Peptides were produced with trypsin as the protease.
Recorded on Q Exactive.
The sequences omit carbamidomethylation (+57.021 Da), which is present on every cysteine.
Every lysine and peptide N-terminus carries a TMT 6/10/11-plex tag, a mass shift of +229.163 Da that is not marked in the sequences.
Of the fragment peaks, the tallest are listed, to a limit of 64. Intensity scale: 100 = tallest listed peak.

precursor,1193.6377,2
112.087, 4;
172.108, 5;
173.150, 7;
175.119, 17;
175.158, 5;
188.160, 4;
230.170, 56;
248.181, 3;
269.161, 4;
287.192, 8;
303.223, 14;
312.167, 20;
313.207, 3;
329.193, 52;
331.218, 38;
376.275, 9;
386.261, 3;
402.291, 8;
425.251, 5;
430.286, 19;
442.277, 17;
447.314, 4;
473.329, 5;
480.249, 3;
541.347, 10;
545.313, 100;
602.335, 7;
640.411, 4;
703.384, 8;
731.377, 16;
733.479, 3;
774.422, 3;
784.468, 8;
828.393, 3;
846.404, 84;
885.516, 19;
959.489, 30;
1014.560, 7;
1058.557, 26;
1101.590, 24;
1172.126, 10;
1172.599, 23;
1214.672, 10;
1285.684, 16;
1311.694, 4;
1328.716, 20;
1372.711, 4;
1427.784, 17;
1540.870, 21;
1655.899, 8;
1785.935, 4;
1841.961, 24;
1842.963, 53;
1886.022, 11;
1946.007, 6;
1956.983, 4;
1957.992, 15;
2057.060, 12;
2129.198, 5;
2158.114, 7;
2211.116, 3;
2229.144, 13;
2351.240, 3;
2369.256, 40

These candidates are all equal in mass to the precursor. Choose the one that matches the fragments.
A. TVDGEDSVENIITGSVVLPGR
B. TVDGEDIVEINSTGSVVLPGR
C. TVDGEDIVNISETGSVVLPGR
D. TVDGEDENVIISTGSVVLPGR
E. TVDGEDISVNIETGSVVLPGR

Chosen: C (TVDGEDIVNISETGSVVLPGR).

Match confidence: 99%
Fragment matches: 112.087 is immonium R-NH3, 175.119 is y1+, 230.170 is whole tag, 303.223 is a1+, 312.167 is y3-NH3+, 329.193 is y3+, 331.218 is b1+, 402.291 is a2+, 425.251 is y4-NH3+, 430.286 is b2+, 442.277 is y4+, 541.347 is y5+, 545.313 is b3+, 602.335 is b4+, 640.411 is y6+, 703.384 is a5+, 731.377 is b5+, 784.468 is y8+, 828.393 is b6-H2O+, 846.404 is b6+, 885.516 is y9+, 959.489 is b7+, 1014.560 is y10+, 1058.557 is b8+, 1101.590 is y11+, 1172.599 is b9+, 1214.672 is y12+, 1285.684 is b10+, 1311.694 is y13-NH3+, 1328.716 is y13+, 1372.711 is b11+, 1427.784 is y14+, 1540.870 is y15+, 1655.899 is y16+, 1841.961 is y18+, 1842.963 is y18+ iso1, 1956.983 is y19+